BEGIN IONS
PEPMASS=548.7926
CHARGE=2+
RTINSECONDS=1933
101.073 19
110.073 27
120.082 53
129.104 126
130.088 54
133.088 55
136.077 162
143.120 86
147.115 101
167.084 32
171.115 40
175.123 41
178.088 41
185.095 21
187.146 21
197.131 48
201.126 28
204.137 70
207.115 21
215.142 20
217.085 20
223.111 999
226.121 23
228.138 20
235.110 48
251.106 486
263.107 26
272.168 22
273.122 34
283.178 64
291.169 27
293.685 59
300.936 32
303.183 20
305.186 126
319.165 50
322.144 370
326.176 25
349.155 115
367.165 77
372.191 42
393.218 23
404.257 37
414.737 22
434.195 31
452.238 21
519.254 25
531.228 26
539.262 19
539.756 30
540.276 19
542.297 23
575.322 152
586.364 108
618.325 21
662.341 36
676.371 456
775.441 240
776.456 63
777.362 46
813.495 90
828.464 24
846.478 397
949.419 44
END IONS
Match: SYAVTGNVTGK (0.99)
Modifications: none | Calculated monoisotopic mass: 1095.5560 Da | Precursor error: +13.3 ppm | Share of listed intensity explained: 73% | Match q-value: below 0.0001 | Precursor neutral mass: 1095.571 Da
Identified fragments: 129.10 y1-H2O+; 130.09 y1-NH3+; 136.08 immonium Y; 143.12 int AV-CO; 147.12 y1+; 171.12 int AV; 201.13 int VT; 204.14 y2+; 207.12 int YA-CO; 223.11 a2+; 235.11 int YA; 251.11 b2+; 273.12 int TGN; 305.19 y3+; 322.14 b3+; 372.19 int VTGN; 404.26 y4+; 414.74 y9-H2O++; 540.28 precursor-NH3++; 575.32 y6+; 676.37 y7+; 775.44 y8+; 828.46 y9-H2O+; 846.48 y9+

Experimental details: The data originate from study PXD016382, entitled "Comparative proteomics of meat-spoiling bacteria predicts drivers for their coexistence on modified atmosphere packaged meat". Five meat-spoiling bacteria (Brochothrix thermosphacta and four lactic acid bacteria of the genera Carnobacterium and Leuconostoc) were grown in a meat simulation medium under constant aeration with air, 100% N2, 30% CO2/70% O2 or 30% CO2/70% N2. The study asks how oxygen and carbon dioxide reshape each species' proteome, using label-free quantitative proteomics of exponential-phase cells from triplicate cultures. Proteins were proteolysed with trypsin. Acquisition details: instrument Q Exactive HF-X, fragmentation HCD.